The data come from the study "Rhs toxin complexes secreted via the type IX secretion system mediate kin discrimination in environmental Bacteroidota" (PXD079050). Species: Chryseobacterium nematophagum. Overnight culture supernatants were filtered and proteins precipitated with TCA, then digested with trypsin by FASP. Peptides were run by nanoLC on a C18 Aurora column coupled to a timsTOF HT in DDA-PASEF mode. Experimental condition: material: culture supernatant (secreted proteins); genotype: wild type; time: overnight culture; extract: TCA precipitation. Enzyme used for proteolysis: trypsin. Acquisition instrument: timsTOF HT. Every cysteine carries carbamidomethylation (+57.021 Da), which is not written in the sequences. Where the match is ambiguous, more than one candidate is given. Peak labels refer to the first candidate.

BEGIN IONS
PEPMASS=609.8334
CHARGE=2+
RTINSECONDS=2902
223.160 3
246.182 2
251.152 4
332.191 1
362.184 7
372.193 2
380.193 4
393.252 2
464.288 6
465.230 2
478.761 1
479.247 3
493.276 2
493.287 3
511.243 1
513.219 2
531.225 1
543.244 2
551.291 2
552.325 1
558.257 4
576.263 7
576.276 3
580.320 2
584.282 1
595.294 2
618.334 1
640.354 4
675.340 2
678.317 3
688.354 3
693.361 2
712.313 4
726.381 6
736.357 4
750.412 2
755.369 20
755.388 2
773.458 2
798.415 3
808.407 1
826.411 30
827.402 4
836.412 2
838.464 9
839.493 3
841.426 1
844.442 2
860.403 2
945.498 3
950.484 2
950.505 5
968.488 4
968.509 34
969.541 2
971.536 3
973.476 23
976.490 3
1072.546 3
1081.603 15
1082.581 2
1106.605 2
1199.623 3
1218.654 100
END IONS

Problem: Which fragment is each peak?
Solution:
  223.160 a2+
  246.182 y2+
  251.152 b2+
  362.184 b3-H2O+
  380.193 b3+
  393.252 y3+
  464.288 y4+
  493.276 b4+
  640.354 b5+
  726.381 y6+
  755.369 b6+
  798.415 a7+
  808.407 b7-H2O+
  826.411 b7+
  950.505 y8-H2O+
  968.509 y8+
  973.476 b8+
  1072.546 b9+
  1081.603 y9+
  1218.654 p+

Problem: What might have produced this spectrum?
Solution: HIELFN(deam)AFVK, confident, 99%

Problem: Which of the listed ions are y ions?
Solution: y2, y3, y4, y6, y8 and y9.

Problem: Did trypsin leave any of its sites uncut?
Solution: There are none.

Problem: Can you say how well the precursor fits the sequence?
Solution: theoretical_mz=609.8295; error=+6.4 ppm.